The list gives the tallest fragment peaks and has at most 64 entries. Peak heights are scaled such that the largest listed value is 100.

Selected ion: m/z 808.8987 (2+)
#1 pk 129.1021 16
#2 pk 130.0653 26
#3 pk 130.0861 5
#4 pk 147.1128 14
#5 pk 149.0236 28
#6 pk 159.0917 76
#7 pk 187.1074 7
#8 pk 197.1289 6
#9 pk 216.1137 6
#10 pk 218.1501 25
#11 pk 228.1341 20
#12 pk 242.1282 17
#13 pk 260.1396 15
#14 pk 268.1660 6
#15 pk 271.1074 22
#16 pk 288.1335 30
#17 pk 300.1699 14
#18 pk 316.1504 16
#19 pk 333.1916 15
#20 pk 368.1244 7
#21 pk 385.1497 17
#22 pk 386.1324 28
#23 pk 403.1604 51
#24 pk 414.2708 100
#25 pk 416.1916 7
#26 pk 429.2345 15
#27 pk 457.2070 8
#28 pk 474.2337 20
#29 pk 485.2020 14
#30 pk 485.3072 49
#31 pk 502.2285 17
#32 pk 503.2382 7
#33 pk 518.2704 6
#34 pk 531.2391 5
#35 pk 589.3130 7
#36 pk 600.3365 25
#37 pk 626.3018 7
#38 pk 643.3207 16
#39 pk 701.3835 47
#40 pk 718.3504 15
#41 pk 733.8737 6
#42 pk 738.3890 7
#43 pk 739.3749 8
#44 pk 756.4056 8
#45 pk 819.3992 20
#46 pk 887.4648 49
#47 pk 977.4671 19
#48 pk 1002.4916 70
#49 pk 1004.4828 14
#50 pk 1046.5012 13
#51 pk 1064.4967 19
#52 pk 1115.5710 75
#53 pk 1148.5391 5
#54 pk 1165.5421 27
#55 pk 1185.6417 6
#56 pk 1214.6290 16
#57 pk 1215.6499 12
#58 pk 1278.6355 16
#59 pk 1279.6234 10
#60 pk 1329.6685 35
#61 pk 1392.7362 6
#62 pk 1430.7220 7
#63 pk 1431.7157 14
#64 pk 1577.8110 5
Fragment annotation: 147.1128: y1 +K | 218.1501: y2 +A | 414.2708: y4 +PV | 485.3072: y5 +A | 600.3365: y6 +D | 701.3835: y7 +T | 887.4648: y8 +W | 1002.4916: y9 +D | 1115.5710: y10 +L | 1214.6290: y11 +V | 1329.6685: y12 +D | 1430.7220: y13 +T | 288.1335: b2 +WT | 403.1604: b3 +D | 502.2285: b4 +V | 129.1021: y1-H2O | 130.0861: y1-NH3 | 385.1497: b3-H2O | 260.1396: a2 | 474.2337: a4 | 197.1289: internal PV | 268.1660: internal APV | 316.1504: internal TDV | 429.2345: internal TDVL | 159.0917: imm(W)
Sequence: WTDVLDWTDAPVAK 0.99
Mods: none
Formula: C75H109N17O23
Precursor mass error: -3.3 ppm
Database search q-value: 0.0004
Neutral mass: 1615.783 Da
Order not fixed by the main ion series: P11-V12

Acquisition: For digestion, trypsin was used. The peptide ions were fragmented by HCD; the mass spectrometer was Q Exactive.